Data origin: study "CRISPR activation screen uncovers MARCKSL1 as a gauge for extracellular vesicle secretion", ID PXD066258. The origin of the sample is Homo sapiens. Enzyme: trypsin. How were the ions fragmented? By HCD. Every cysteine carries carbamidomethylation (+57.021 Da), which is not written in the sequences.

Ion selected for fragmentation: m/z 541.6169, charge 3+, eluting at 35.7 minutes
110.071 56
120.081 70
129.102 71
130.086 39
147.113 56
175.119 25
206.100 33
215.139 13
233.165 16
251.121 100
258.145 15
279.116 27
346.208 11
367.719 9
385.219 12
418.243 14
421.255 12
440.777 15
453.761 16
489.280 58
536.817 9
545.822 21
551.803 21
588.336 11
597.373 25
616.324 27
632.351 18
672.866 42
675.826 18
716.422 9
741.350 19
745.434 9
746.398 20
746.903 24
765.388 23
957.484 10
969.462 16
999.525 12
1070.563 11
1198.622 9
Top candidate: MFLEGFRLPGEAQK [90%]
Formula: C74H115N19O20S
Calculated mass: 1621.8286 Da
Bond coverage: 6 of 13
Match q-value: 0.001
Source protein: Brefeldin A-inhibited guanine nucleotide-exchange protein 1 (ARFGEF1, Q9Y6D6)
Location: 783-796
Assigned peaks: 120.081 [Imm-F], 129.102 [y1-H2O], 130.086 [y1-NH3], 147.113 [y1], 251.121 [a2], 258.145 [y2-NH3], 279.116 [b2], 346.208 [y3], 551.803 [y10^2], 616.324 [y11^2], 672.866 [y12^2], 746.398 [y13^2], 746.903 [y13^2 isotope]